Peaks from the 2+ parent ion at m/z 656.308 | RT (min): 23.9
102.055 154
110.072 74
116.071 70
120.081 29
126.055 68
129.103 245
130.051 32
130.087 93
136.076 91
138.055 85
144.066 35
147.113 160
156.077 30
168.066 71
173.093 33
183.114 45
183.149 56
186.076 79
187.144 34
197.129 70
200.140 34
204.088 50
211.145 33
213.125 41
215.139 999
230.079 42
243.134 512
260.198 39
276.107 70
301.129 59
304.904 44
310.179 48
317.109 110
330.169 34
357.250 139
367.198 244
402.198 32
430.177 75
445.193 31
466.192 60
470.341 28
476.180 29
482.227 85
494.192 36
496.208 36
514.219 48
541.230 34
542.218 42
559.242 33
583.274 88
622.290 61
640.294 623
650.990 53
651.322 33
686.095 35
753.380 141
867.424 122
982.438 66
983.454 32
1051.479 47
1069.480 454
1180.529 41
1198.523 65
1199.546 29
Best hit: LESDNIGTDGYK (prob. 99%)
Modifications: none
Chemical formula: C55H86N14O23
Calculated monoisotopic mass: 1310.5990 Da
Share of listed intensity explained: 70%
Order not shown by the fragments: none
What each peak is: 102.055 immonium E | 129.103 y_1-H2O+ | 130.087 y_1-NH3+ | 136.076 immonium Y | 147.113 y_1+ | 215.139 a_2+ | 230.079 DN internal | 243.134 b_2+ | 310.179 y_2+ | 317.109 SDN internal | 330.169 b_3+ | 367.198 y_3+ | 445.193 b_4+ | 482.227 y_4+ | 541.230 b_5-H2O+ | 559.242 b_5+ | 583.274 y_5+ | 622.290 y_6-H2O+ | 640.294 y_6+ | 753.380 y_7+ | 867.424 y_8+ | 982.438 y_9+ | 1051.479 y_10-H2O+ | 1069.480 y_10+ | 1198.523 y_11+

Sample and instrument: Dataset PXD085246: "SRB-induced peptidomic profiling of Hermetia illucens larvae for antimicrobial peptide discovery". Sample species: Hermetia illucens. The sample: material: whole larvae; time: fifth-instar larvae, 24 h after challenge; treatment: untreated control; extract: 8 M urea lysate, ultrafiltration filtrate (peptides). Digestion protocol: none (no protease). For these measurements the instrument was Q Exactive HF-X and fragmentation was done by HCD.